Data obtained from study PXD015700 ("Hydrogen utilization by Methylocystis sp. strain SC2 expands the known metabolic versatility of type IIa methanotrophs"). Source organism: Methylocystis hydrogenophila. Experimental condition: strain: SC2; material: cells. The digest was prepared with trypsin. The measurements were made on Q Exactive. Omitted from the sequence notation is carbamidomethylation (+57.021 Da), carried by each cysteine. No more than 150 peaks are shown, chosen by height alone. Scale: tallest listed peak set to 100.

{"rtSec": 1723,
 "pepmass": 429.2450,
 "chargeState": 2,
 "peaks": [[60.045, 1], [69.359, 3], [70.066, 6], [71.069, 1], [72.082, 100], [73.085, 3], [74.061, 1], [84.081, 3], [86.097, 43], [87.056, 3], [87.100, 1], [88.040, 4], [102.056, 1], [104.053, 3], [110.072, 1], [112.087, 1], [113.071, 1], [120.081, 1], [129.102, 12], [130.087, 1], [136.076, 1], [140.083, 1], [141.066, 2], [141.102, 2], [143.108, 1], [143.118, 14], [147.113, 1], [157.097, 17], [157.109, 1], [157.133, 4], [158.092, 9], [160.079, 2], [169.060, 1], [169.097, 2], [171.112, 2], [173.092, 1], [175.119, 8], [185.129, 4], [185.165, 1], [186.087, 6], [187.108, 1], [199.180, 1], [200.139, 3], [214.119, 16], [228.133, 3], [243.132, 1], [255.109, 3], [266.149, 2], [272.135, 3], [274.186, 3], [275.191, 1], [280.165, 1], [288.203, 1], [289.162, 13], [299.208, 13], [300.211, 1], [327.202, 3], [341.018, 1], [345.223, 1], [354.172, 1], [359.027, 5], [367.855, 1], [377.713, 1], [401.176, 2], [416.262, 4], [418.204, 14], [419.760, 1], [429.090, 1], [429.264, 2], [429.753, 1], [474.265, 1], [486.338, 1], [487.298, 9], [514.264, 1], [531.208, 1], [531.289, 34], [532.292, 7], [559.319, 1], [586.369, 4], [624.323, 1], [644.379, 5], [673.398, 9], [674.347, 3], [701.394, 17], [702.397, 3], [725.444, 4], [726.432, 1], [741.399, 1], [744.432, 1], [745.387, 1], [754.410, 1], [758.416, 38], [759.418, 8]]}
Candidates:
1) VGGIIENR | 0.99
Modified residues: none
Elemental formula: C36H64N12O12
Calculated mass: 856.4767 Da
Precursor mass error: -1.4 ppm
Bond coverage: 7 of 7
Precursor neutral mass: 856.475 Da
Residues whose order the peaks leave open: none
Peak assignments: 72.082 = Imm-V, 86.097 = Imm-L/I, 758.416 = y7, 531.289 = y4, 157.097 = b2, 701.394 = y6, 214.119 = b3, 418.204 = y3, 143.118 = GI-CO internal, 299.208 = a4, 289.162 = y2, 129.102 = a2, 158.092 = y1-NH3, 759.418 = y7 M+1, 175.119 = y1, 532.292 = y4 M+1, 644.379 = y5, 228.133 = GGI internal, 272.135 = y2-NH3, 702.397 = y6 M+1, 87.056 = Imm-N, 73.085 = Imm-V M+1, 327.202 = b4, 171.112 = GI internal, 266.149 = y4 2+, 401.176 = y3-NH3, 300.211 = a4 M+1, 514.264 = y4-NH3, 102.056 = Imm-E, 157.109 = y1-H2O, 87.100 = Imm-L/I M+1, 243.132 = IE internal, 112.087 = Imm-R-NH3